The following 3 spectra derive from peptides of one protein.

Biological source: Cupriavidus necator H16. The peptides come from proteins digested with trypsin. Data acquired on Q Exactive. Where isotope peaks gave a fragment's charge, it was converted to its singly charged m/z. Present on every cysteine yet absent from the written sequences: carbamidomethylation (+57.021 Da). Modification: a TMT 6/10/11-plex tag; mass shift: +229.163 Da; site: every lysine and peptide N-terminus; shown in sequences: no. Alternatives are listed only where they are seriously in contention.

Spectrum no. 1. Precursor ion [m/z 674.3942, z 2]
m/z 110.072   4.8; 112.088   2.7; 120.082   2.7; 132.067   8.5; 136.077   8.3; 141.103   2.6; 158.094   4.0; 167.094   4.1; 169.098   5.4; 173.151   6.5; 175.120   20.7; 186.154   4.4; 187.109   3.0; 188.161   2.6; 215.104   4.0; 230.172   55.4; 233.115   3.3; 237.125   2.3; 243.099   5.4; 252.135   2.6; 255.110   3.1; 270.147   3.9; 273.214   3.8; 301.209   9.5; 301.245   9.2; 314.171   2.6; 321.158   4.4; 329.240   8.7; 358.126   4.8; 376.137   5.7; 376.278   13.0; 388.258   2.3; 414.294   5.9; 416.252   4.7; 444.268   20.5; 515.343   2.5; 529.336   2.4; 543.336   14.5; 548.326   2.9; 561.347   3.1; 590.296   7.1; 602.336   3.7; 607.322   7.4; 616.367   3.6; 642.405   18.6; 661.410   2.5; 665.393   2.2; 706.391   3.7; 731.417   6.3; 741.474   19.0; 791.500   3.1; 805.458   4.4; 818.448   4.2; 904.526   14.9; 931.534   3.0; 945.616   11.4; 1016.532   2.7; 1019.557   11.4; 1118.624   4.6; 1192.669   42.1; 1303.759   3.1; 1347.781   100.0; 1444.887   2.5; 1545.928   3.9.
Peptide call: VDVVVPATYR
Posterior probability: 99%
Marked peaks: 1347.781 p+, 230.172 cleaved tag, 175.120 y1+, 444.268 b2+, 741.474 b5+, 642.405 b4+, 904.526 y8+, 543.336 b3+, 1019.557 y9+, 301.245 a1+, 329.240 b1+, 136.077 Y immonium, 607.322 y5+, 590.296 y5-NH3+, 805.458 y7+, 321.158 y2-NH3+, 158.094 y1-NH3+, 270.147 internal PAT, 706.391 y6+, 112.088 R-NH3 immonium, 252.135 internal PAT-H2O, 314.171 internal DVV, 515.343 a3+, 665.393 p-H2O++

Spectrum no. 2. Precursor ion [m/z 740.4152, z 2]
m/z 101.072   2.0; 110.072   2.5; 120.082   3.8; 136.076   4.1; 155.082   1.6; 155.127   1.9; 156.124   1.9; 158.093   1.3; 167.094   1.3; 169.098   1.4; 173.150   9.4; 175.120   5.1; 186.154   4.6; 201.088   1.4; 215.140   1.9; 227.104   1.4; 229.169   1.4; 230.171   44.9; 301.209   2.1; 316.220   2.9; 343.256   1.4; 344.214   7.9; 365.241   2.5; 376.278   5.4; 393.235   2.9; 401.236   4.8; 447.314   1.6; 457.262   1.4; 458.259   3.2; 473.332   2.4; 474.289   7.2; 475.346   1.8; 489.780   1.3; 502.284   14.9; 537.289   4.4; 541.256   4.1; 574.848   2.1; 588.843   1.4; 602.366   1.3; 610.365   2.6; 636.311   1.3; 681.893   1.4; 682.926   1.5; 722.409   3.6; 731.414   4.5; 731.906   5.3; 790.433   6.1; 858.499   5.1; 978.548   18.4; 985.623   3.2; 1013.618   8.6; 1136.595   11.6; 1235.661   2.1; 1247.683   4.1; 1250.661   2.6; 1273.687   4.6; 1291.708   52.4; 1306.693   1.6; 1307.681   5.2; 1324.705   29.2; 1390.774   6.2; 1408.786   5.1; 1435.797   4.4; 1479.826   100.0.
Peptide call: NGTPGKYDVA
Posterior probability: 99%
Marked peaks: 1479.826 p+, 1291.708 b8+, 230.171 cleaved tag, 978.548 y7+, 502.284 b3+, 1013.618 b6+, 344.214 b1+, 474.289 a3+, 1390.774 b9+, 790.433 internal PGKYD, 731.906 p-NH3++, 401.236 b2+, 1273.687 b8-H2O+, 731.414 p-H2O++, 136.076 Y immonium, 985.623 a6+, 316.220 a1+, 588.843 b7++, 489.780 y7++

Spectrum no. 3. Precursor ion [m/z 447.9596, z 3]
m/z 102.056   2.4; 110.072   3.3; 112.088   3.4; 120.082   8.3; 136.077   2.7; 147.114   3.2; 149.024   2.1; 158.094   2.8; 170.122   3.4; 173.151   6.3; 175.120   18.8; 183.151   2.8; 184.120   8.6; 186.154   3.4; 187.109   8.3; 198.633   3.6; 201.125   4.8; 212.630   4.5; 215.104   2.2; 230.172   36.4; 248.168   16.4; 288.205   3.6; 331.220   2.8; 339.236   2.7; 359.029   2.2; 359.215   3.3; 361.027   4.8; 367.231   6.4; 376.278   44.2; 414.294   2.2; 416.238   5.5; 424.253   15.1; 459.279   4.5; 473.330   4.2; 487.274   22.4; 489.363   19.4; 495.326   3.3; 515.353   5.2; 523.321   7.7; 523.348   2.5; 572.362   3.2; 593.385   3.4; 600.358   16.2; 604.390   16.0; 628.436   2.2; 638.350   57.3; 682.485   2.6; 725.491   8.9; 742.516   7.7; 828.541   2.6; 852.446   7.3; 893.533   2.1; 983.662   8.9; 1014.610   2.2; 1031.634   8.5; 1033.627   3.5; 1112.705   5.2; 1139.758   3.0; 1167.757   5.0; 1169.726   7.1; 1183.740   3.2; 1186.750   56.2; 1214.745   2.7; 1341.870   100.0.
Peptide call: EGALPIKR
Posterior probability: 98%
Marked peaks: 1341.870 p+, 230.172 cleaved tag, 487.274 b3+, 175.120 y1+, 600.358 b4+, 983.662 y7+, 725.491 y4-NH3+, 742.516 y4+, 416.238 b2+, 515.353 y2-NH3+, 1167.757 b7+, 459.279 a3+, 112.088 R-NH3 immonium, 359.215 b1+, 572.362 a4+, 1139.758 a7+, 331.220 a1+, 158.094 y1-NH3+, 102.056 E immonium, 628.436 y3-NH3+

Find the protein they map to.
Polyisoprenoid-binding protein (H16_A3122, Q0K724).

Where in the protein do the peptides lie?
NGTPGKYDVA (114-123), VDVVVPATYR (133-142), EGALPIKR (151-158).

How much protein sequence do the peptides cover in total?
Together they cover 28 out of 189 residues (15%).